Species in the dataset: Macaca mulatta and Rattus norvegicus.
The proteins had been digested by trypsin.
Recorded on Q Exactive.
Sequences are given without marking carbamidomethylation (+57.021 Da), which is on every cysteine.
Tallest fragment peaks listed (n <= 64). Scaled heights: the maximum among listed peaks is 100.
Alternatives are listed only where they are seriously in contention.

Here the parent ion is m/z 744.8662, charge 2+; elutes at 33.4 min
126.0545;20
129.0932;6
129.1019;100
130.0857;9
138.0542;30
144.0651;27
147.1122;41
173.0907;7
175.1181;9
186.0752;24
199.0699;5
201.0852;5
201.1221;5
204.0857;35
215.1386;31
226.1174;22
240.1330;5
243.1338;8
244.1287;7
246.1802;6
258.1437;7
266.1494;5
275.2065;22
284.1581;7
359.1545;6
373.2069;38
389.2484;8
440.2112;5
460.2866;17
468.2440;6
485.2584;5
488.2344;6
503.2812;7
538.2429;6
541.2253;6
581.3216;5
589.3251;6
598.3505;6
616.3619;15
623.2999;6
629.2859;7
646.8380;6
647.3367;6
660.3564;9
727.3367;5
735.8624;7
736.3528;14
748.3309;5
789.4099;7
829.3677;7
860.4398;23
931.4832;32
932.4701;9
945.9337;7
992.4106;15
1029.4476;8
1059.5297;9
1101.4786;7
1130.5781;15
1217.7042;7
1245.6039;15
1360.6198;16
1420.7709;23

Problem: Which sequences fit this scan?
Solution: KDDAQAAEAEANKK
ID confidence: high

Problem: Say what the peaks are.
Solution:
129.1019	y1-H2O
130.0857	y1-NH3
147.1122	y1
226.1174	b2-H2O
244.1287	b2
275.2065	y2
359.1545	b3
389.2484	y3
460.2866	y4
541.2253	b5-NH3
589.3251	y5
623.2999	y12++
629.2859	b6
660.3564	y6
735.8624	precursor-H2O++
736.3528	precursor-NH3++
789.4099	y7
829.3677	b8
860.4398	y8
931.4832	y9
1029.4476	b10
1059.5297	y10
1130.5781	y11
1245.6039	y12
1360.6198	y13

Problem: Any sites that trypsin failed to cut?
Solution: 2: after K1 and K13.

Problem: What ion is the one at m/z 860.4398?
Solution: m/z: 860.4398 | Ion: y8 | Description: the last 8 residues (AEAEANKK), charge 1+

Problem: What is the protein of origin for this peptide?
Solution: Neuromodulin (EGK_11312, G7MKD0, Macaca mulatta), residues 93 to 106 (other genes whose proteins hold it: 1).